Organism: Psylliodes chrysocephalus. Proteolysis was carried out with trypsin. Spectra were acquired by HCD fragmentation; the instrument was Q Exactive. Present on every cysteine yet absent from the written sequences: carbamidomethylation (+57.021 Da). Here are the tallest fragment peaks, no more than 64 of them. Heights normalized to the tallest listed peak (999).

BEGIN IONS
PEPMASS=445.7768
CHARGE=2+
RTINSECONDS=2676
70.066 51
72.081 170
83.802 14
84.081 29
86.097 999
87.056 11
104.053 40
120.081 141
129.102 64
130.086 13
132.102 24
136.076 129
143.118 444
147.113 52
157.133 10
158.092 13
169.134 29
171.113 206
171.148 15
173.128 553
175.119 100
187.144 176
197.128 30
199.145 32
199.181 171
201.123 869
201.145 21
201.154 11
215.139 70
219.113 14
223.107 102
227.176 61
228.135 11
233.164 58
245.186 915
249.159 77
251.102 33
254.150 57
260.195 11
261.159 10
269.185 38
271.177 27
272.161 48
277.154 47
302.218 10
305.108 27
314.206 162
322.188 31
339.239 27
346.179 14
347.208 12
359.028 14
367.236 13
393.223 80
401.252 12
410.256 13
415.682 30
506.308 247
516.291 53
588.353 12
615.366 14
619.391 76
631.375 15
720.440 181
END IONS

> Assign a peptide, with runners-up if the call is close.
AVTILAFR
ID confidence: 0.99

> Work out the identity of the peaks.
175.119 → y1
322.188 → y2
393.223 → y3
506.308 → y4
619.391 → y5
720.440 → y6
410.256 → y7 2+
171.113 → b2
272.161 → b3
158.092 → y1-NH3
401.252 → y7-H2O 2+
254.150 → b3-H2O
367.236 → b4-H2O
143.118 → a2
173.128 → int VT-CO
187.144 → int TI-CO
197.128 → int TI-H2O
199.181 → int IL-CO
201.123 → int VT
215.139 → int TI
219.113 → int AF
227.176 → int IL
314.206 → int VTI
72.081 → Imm-V
86.097 → Imm-L/I
120.081 → Imm-F

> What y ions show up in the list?
y1, y2, y3, y4, y5, y6 and y7.